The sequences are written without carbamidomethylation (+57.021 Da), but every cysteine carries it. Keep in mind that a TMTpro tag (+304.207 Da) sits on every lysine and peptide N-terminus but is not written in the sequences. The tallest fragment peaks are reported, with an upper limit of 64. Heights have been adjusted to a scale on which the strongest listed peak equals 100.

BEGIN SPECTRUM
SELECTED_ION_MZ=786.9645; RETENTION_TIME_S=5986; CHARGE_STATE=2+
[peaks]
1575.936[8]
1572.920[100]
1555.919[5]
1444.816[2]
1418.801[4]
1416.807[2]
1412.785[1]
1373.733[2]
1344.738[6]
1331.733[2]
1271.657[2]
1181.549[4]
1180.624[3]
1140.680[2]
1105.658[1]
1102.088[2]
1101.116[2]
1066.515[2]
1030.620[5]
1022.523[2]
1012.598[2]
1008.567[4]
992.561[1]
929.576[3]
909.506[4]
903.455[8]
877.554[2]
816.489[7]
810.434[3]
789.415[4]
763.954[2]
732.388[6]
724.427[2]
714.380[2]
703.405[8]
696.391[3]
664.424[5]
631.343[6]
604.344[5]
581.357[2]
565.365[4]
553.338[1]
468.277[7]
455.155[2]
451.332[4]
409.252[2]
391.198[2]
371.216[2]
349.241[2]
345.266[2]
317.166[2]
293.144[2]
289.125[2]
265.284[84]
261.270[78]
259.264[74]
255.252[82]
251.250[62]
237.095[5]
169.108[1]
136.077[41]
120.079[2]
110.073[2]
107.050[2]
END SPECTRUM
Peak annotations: y2 at 565.37, y3 at 664.42, y5 at 877.55, y6 at 992.56, y7 at 1105.66, y7(2+) at 553.34, b1 at 468.28, b2 at 581.36, b3 at 696.39, b4 at 810.43, b5 at 909.51, b6 at 1008.57, parent at 1572.92, Imm-Y at 136.08
Sequence: YLDNVVNK
Estimated confidence: 0.90
Precursor mass error: -1.5 ppm; Intensity explained: 26%; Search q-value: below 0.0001; Neutral mass: 1571.914 Da; Residues the ladder does not order: N7-K8

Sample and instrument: Sample source (organism): Cricetulus griseus. The sample was digested using trypsin. Tandem mass spectra were obtained on timsTOF Pro.